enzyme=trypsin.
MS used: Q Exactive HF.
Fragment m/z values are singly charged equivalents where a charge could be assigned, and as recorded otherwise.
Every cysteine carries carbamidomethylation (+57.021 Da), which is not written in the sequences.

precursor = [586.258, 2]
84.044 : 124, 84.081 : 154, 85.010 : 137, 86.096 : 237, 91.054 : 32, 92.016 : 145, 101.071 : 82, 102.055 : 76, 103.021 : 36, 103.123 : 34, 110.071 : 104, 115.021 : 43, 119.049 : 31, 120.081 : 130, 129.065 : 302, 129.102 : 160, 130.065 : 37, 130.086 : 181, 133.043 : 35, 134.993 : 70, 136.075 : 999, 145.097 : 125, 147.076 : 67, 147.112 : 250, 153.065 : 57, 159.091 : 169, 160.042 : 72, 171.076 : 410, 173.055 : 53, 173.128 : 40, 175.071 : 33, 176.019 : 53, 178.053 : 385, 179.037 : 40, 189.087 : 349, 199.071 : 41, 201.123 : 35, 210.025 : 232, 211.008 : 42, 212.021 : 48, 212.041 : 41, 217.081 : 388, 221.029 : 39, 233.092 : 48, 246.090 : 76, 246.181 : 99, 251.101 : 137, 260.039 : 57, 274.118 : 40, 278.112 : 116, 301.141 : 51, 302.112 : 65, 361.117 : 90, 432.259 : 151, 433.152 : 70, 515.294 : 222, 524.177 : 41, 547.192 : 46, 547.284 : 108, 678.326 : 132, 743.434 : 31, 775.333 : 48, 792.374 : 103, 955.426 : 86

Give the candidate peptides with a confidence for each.
TDYNMDWVK
Probability: 0.99

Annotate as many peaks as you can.
84.081 = imm K-17, 129.102 = y1-18, 130.086 = y1-17, 136.075 = imm Y, 147.112 = y1, 159.091 = imm W, 189.087 = a2, 199.071 = b2-18, 217.081 = b2, 246.181 = y2, 361.117 = NMD internal, 432.259 = y3, 433.152 = MDW internal, 524.177 = DYNM internal, 547.192 = NMDW internal, 547.284 = y4, 678.326 = y5, 792.374 = y6, 955.426 = y7

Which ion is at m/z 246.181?
The peak at m/z 246.181 is y2: the last 2 residues (VK), charge 1+.